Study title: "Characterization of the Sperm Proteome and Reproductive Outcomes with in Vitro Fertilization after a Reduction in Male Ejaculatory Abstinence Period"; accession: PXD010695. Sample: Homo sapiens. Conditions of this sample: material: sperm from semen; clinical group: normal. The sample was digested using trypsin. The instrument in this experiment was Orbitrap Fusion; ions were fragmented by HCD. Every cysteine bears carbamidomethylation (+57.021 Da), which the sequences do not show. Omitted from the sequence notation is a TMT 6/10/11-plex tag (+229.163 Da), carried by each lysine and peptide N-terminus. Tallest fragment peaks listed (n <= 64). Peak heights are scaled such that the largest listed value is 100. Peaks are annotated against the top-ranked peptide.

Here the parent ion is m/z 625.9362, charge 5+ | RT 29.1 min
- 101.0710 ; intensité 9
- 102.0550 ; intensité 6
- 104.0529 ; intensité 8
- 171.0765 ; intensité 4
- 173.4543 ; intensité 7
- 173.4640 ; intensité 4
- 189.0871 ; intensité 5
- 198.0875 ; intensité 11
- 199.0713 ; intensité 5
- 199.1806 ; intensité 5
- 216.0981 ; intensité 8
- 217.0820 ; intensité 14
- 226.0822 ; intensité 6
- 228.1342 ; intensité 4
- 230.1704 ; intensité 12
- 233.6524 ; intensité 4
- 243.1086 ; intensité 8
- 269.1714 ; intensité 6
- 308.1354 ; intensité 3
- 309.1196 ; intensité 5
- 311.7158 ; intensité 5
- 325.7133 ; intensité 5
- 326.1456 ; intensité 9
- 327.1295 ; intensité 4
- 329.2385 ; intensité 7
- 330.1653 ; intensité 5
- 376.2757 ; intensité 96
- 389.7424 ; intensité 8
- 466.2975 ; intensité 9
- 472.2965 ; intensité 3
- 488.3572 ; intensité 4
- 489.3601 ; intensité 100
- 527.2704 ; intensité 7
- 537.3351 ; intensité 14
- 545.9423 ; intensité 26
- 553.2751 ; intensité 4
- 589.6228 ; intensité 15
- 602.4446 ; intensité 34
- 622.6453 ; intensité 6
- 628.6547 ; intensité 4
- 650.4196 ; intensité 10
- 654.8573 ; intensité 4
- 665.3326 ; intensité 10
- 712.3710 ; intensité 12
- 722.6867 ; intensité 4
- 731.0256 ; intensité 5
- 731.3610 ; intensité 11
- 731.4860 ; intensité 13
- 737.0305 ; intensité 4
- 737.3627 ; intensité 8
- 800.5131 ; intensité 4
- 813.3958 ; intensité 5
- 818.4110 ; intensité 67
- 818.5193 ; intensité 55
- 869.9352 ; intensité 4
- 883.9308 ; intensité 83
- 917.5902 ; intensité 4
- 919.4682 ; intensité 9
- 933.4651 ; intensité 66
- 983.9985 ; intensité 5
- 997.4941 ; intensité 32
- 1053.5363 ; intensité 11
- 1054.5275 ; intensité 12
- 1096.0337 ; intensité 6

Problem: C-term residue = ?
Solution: That is lysine (K).

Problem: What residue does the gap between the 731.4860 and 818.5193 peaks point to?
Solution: Measured gap 87.0333 versus residue mass 87.0320: a match to serine (S).

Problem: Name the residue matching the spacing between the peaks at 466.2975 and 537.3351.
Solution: A gap of 71.0376 fits alanine (A), residue mass 71.0371.

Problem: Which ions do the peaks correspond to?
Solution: 376.2757 y1 | 489.3601 y2 | 602.4446 y3 | 731.4860 y4 | 818.5193 y5 | 917.5902 y6 | 329.2385 b1 | 466.2975 b2 | 233.6524 b2 2+ | 537.3351 b3 | 269.1714 b3 2+ | 650.4196 b4 | 325.7133 b4 2+ | 389.7424 b5 2+ | 1053.5363 b7 | 527.2704 b7 2+ | 654.8573 b9 2+ | 712.3710 b10 2+ | 818.4110 b12 2+ | 545.9423 b12 3+ | 883.9308 b13 2+ | 589.6228 b13 3+ | 933.4651 b14 2+ | 622.6453 b14 3+ | 997.4941 b15 2+ | 665.3326 b15 3+ | 737.0305 b17 3+ | 800.5131 y5-H2O | 1096.0337 b17-H2O 2+ | 189.0871 SE-CO internal | 198.0875 NT-H2O internal | 199.0713 SE-H2O internal | 216.0981 NT internal | 217.0820 SE internal | 228.1342 VQ internal | 243.1086 QN internal | 330.1653 SEL internal | 101.0710 Imm-Q | 102.0550 Imm-E | 104.0529 Imm-M | 230.1704 intact tag | 737.3627 b17 3+ 13C

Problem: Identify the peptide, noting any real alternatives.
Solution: VHAIQCDVRDPDMVQNTVSELIK
Est. probability: 0.99

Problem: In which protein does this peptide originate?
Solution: 2,4-dienoyl-CoA reductase [(3E)-enoyl-CoA-producing], mitochondrial (DECR1, Q16698), residues 111 to 133.

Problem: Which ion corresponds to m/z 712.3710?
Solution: The peak at m/z 712.3710 is b10 2+: the first 10 residues (VHAIQCDVRD), charge 2+.

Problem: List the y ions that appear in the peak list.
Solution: y1, y2, y3, y4, y5 and y6.

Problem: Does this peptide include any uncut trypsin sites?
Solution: 1 skipped, after R9.